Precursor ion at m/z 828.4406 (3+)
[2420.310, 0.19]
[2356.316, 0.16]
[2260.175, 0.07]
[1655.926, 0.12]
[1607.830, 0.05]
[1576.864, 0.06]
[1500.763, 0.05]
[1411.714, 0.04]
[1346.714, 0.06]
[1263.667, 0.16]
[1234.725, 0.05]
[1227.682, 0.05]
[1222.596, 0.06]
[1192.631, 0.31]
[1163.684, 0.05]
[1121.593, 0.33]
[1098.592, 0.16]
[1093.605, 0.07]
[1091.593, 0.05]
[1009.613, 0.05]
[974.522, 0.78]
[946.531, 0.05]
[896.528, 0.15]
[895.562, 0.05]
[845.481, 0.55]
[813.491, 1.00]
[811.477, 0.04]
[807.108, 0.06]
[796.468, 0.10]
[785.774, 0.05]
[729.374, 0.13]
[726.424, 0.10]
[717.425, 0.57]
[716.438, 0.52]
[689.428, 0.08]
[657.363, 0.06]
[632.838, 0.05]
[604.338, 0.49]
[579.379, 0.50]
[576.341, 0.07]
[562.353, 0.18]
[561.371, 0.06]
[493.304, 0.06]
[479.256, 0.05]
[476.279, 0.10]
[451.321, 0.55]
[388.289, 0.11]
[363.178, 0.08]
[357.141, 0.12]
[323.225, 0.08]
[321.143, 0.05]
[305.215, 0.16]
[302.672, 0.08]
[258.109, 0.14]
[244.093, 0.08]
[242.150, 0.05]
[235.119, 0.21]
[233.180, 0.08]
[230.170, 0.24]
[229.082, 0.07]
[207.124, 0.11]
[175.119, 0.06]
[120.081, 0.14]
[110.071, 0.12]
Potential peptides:
- [TMTpro]-GNQLQEFAAM[Oxidation]LM[Oxidation]PHQK[TMTpro] [0.99]
Theoretical neutral mass: 2482.2958 Da
Matched intensity: 73%
Backbone bonds with an ion: 12 of 15
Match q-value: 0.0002
Neutral mass: 2482.300 Da
Identified fragments: 813.49 (y4) | 974.52 (b6) | 717.43 (b4) | 451.32 (y1) | 845.48 (b5) | 716.44 (y3) | 579.38 (y2) | 604.34 (b3) | 1121.59 (b7) | 1192.63 (b8) | 235.12 (int PH) | 562.35 (y2-NH3) | 1263.67 (b9) | 305.22 (intact tag) | 896.53 (y5-CH4SO) | 120.08 (immonium F) | 258.11 (int QE) | 110.07 (immonium H) | 207.12 (int PH-CO) | 476.28 (b2) | 796.47 (y4-NH3) | 363.18 (int PHQ) | 689.43 (a4) | 576.34 (a3) | 561.37 (y2-H2O) | 807.11 (parent-CH4SO+++) | 1009.61 (y6-CH4SO) | 1227.68 (y8-CH4SO) | 242.15 (int QL) | 946.53 (a6)

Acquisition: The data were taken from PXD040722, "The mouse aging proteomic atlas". The sample analysed here came from Mus musculus. Experimental condition: strain: C57BL/6J; genotype: wild type; mixed in run: ages 6, 15, 24 and 30 months. Digested with trypsin. The experiment used Orbitrap Fusion Lumos as its mass spectrometer.